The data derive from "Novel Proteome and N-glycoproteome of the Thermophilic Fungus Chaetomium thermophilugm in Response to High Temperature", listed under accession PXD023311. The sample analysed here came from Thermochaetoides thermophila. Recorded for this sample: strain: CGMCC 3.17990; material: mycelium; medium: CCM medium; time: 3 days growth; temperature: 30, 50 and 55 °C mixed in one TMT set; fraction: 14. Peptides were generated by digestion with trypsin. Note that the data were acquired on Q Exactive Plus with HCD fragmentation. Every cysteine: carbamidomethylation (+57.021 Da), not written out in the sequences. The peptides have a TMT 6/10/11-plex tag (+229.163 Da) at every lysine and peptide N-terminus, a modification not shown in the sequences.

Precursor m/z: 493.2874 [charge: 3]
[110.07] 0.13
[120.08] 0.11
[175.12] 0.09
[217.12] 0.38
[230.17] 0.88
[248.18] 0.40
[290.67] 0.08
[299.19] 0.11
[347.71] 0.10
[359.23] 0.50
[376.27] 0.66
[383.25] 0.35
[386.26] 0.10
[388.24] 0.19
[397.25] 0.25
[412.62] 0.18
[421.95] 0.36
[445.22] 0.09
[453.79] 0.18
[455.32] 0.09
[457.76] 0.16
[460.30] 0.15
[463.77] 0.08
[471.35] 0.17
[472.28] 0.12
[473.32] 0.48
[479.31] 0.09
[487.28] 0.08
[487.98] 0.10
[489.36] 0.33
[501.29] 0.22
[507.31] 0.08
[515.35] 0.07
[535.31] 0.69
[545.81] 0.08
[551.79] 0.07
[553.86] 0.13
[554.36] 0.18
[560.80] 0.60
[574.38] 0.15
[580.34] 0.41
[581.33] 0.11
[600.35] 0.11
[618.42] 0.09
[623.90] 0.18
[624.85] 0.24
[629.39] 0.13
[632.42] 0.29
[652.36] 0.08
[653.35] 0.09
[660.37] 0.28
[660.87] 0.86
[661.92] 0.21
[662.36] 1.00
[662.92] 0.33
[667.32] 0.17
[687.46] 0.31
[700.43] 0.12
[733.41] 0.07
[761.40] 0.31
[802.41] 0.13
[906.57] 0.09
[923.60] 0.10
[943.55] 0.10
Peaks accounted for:
whole tag	230.17
b(3)	535.31
y(1)	376.27
y(4) 2+	359.23
b(5)	761.40
b(2)	388.24
y(3)-NH3	629.39
y(4)-NH3	700.43
y(6) 2+	472.28
y(8) 2+	581.33
F immonium	120.08
y(6)	943.55
y(7) 2+	545.81
precursor-H2O 3+	487.28
y(6)-NH3 2+	463.77
a(3)	507.31
a(5)	733.41
b(8) 2+	551.79
y(2)-NH3	515.35
Shortlist:
1. SAFPEANRK	confident
Calculated monoisotopic mass: 1476.8455 Da; Mass error: -3.4 ppm; Share of listed intensity explained: 30%; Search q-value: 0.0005; From protein: Putative pre-mRNA splicing protein (CTHT_0006330, G0RYD8); Species: Chaetomium thermophilum